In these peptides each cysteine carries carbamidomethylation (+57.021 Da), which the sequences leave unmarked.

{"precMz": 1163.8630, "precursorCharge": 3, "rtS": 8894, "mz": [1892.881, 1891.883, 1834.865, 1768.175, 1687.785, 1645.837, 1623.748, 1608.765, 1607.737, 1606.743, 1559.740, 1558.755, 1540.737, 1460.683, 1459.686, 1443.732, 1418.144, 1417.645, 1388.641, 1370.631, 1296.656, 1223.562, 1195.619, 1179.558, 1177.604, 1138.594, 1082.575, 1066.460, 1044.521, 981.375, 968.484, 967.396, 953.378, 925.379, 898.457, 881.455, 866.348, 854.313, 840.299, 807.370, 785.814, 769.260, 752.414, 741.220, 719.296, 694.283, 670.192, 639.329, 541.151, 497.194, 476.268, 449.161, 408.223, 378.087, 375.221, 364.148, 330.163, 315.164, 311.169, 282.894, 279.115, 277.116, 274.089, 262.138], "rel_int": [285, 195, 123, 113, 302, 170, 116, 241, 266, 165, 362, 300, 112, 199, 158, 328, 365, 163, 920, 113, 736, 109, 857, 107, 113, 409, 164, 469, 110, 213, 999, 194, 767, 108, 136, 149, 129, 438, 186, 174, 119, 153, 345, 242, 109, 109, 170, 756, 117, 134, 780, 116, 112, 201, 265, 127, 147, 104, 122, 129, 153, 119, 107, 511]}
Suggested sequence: VCGCYEALIGGSTTEGFEDFTGGISELYTLDK (confidence 0.99)
Precursor mass error: +0.9 ppm
Explained intensity: 61%
Bond coverage: 19 of 31
Protein: calpain-2 (LOC115597148, A0A671YQ70)
Protein positions: 188-219
Species: Sparus aurata
Order not shown by the fragments: V1-E6, G10-E15, G23-I24, D31-K32
Peak assignments: y2 262.138; internal-FE 277.116; internal-IGGS 315.164; internal-ISE 330.163; internal-YEA 364.148; y3 375.221; internal-CGC 378.087; internal-GFED 449.161; y4 476.268; internal-CGCY 541.151; y5 639.329; y6 752.414; b6 769.260; b7 840.299; y7 881.455; a8 925.379; b8 953.378; y8 968.484; b9 1066.460; y10 1138.594; y11-H2O 1177.604; y11 1195.619; y12 1296.656; y13 1443.732; y14-H2O 1540.737; y14 1558.755; y15 1687.785; y16 1834.865; y17 1891.883; y17 isotope 1892.881

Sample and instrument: The origin of the sample is Sparus aurata. Proteins were proteolysed with trypsin. The instrument in this experiment was Q Exactive.